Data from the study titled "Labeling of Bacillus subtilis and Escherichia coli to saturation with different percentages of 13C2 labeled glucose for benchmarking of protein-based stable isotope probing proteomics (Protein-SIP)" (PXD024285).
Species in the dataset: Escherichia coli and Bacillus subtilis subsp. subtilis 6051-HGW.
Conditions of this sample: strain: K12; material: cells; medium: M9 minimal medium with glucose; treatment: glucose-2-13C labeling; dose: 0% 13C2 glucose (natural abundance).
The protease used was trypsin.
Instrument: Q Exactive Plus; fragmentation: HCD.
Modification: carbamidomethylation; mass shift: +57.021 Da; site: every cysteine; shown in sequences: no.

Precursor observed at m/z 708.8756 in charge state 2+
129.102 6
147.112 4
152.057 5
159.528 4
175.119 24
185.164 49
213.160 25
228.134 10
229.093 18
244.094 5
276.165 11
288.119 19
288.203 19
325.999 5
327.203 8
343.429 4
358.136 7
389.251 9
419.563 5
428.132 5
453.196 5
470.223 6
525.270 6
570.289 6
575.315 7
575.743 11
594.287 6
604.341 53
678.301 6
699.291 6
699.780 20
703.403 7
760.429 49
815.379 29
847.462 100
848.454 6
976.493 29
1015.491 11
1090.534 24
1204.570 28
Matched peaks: {"y1 +R": 175.119, "y2 +T": 276.165, "y3 +L": 389.251, "y5 +SQ": 604.341, "y6 +V": 703.403, "y7 +G": 760.429, "y8 +S": 847.462, "y9 +E": 976.493, "y10 +N": 1090.534, "y11 +N": 1204.570, "b2 +VL": 213.160, "b3 +N": 327.203, "b5 +NE": 570.289, "y11-NH3^2": 594.287, "a2": 185.164, "int LN": 228.134, "int NN": 229.093, "int NE": 244.094, "int NNE": 358.136}
Putative peptide: VLNNESGVSQLTR [near certain, 99%]
Modifications: none | Residues whose order the peaks leave open: V1-L2, S9-Q10